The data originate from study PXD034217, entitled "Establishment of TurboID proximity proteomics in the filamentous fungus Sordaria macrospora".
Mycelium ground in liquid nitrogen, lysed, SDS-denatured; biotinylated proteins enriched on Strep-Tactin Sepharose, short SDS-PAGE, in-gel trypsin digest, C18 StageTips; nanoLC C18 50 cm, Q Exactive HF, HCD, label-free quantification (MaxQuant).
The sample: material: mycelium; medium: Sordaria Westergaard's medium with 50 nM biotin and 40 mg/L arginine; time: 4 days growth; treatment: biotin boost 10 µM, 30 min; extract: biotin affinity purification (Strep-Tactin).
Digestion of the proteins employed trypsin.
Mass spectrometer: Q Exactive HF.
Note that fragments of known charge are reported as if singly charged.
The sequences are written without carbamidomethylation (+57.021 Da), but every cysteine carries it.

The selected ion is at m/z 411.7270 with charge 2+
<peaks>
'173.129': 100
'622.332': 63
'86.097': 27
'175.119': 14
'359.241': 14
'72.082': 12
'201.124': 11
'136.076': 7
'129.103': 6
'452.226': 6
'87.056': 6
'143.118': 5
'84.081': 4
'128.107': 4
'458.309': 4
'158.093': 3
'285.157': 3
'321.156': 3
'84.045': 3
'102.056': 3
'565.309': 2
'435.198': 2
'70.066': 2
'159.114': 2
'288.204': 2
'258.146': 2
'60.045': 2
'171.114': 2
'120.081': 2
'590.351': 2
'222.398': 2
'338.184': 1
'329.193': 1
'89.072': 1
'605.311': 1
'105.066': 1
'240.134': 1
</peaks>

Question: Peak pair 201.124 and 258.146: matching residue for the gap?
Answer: The gap equals 57.022 and corresponds to glycine (G), which has a residue mass of 57.021.

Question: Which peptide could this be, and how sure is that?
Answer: SIGINYR - near certain

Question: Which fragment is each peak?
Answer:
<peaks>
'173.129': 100 a2
'622.332': 63 y5
'86.097': 27 Imm-L/I
'175.119': 14 y1
'359.241': 14 ?
'72.082': 12 ?
'201.124': 11 b2
'136.076': 7 Imm-Y
'129.103': 6 ?
'452.226': 6 y3
'87.056': 6 Imm-N
'143.118': 5 internal IG-CO
'84.081': 4 ?
'128.107': 4 ?
'458.309': 4 ?
'158.093': 3 y1-NH3
'285.157': 3 internal GIN
'321.156': 3 y2-NH3
'84.045': 3 ?
'102.056': 3 ?
'565.309': 2 y4
'435.198': 2 y3-NH3
'70.066': 2 ?
'159.114': 2 ?
'288.204': 2 ?
'258.146': 2 b3
'60.045': 2 a1
'171.114': 2 internal IG
'120.081': 2 ?
'590.351': 2 ?
'222.398': 2 ?
'338.184': 1 y2
'329.193': 1 ?
'89.072': 1 ?
'605.311': 1 y5-NH3
'105.066': 1 ?
'240.134': 1 b3-H2O
</peaks>

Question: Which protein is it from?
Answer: MPN domain-containing protein (SMACR_01502, A0A8S8ZL55), residues 203 to 209.